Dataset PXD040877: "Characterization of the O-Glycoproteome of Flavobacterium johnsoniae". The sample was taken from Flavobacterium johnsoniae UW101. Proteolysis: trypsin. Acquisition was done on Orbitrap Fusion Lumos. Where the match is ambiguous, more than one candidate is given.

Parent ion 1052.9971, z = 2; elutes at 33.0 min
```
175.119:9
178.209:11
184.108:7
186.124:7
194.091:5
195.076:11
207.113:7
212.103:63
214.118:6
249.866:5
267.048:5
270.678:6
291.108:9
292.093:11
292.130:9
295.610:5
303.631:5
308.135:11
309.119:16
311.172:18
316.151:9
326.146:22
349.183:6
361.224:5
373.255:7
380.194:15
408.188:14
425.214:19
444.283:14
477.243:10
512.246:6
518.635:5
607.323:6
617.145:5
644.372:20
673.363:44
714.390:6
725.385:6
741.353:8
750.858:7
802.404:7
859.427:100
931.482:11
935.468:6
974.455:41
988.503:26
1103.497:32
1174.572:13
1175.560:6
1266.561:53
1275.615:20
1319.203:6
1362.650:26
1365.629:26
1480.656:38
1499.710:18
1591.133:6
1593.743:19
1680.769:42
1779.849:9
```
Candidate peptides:
#1 NPNVSIDVYEN(+0.98)GEPVQSSR (0.99)
Calculated mass: 2103.9709 Da | Mass error: +4.2 ppm | Matched intensity: 68% | Bond coverage: 15 of 18 | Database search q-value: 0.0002 | Measured neutral mass: 2103.980 Da | Order not shown by the fragments: N1-P2, P14-V15
Explained peaks: [(175.12, "y1"), (349.18, "y3"), (477.24, "y4"), (673.36, "y6"), (802.40, "y7"), (859.43, "y8"), (974.46, "y9"), (1103.50, "y10"), (1266.56, "y11"), (1365.63, "y12"), (1480.66, "y13"), (1593.74, "y14"), (1680.77, "y15"), (1779.85, "y16"), (212.10, "b2"), (326.15, "b3"), (425.21, "b4"), (512.25, "b5"), (194.09, "b2-18"), (195.08, "b2-17"), (308.14, "b3-18"), (309.12, "b3-17"), (408.19, "b4-17"), (607.32, "b6-18"), (184.11, "a2"), (186.12, "internal-NV-28"), (214.12, "internal-NV"), (311.17, "internal-PNV"), (316.15, "internal-SID")]